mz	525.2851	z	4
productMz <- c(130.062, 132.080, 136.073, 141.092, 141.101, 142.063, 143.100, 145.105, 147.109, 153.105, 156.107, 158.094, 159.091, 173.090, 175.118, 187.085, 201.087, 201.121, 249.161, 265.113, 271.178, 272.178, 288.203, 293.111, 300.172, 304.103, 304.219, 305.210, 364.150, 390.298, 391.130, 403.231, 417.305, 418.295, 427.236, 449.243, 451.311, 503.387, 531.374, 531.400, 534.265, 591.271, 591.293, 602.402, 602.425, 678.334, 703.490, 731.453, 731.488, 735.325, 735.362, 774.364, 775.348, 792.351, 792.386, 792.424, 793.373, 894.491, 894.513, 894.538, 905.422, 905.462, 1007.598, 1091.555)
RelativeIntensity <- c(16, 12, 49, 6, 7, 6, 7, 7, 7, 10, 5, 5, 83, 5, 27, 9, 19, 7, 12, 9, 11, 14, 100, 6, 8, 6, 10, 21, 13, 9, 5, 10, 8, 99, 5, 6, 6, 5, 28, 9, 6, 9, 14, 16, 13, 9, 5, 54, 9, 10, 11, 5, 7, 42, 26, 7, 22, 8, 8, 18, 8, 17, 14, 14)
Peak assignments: 136.073 = Imm-Y | 158.094 = y1-NH3+ | 159.091 = Imm-W | 173.090 = internal-AE-CO | 175.118 = y1+ | 201.087 = internal-AE | 271.178 = y2-NH3+ | 288.203 = y2+ | 293.111 = internal-EY | 300.172 = internal-IW | 305.210 = whole tag | 364.150 = internal-AEY | 390.298 = a1+ | 403.231 = y3+ | 418.295 = b1+ | 503.387 = a2+ | 531.374 = b2+ | 534.265 = y4+ | 591.293 = y5+ | 602.425 = b3+ | 678.334 = y6+ | 731.453 = b4+ | 774.364 = y8-H2O+ | 775.348 = y8-NH3+ | 792.351 = y8+ | 894.513 = b5+ | 905.462 = y9+ | 1007.598 = b6+
First choice: (itraq8)-IIAEYIWIGGSGMDIR (prob. 99%)
Modifications: an iTRAQ 8-plex tag on the N-terminus
Precursor mass error: -5.8 ppm
Share of listed intensity explained: 66%
Backbone bonds with an ion: 14 of 15
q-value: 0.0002
Neutral mass: 2097.111 Da
Order not fixed by the main ion series: none

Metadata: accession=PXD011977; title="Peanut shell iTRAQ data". The sample comes from Arachis hypogaea. Sample conditions: run type: fraction series; material: shell; extract: high-pH reversed-phase peptide fraction; itraq channels: mixed treatment conditions. Cleavage enzyme: trypsin. The experiment used TripleTOF 5600 as its mass spectrometer.